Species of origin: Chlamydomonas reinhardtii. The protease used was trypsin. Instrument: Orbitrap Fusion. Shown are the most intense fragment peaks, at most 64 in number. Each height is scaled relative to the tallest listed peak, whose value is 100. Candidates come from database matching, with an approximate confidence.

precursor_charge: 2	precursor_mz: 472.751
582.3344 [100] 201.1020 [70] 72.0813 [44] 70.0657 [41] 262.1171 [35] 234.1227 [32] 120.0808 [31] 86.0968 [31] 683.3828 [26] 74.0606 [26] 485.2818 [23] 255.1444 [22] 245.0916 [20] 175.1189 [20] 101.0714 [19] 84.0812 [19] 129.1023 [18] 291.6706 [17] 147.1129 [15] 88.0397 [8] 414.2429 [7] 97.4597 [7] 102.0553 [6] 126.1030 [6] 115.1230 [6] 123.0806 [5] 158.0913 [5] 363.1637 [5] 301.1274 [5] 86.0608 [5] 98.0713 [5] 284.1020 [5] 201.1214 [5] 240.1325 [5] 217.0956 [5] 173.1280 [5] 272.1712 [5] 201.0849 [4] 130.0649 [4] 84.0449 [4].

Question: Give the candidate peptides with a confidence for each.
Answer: NFTPAAAPR
Match confidence: 99%

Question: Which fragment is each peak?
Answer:
175.1189  y1
272.1712  y2
414.2429  y4
485.2818  y5
582.3344  y6
291.6706  y6²⁺
683.3828  y7
262.1171  b2
363.1637  b3
158.0913  y1-NH3
255.1444  y2-NH3
245.0916  b2-NH3
234.1227  a2
240.1325  int PAA
70.0657  P immonium
74.0606  T immonium
120.0808  F immonium

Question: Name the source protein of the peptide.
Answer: FAD dependent oxidoreductase domain-containing protein (CHLRE_06g310950v5, A0A2K3DRP2), residues 35 to 43.

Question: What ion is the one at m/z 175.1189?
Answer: Peak at m/z 175.1189, assigned y1: the last residue (R), charge 1+.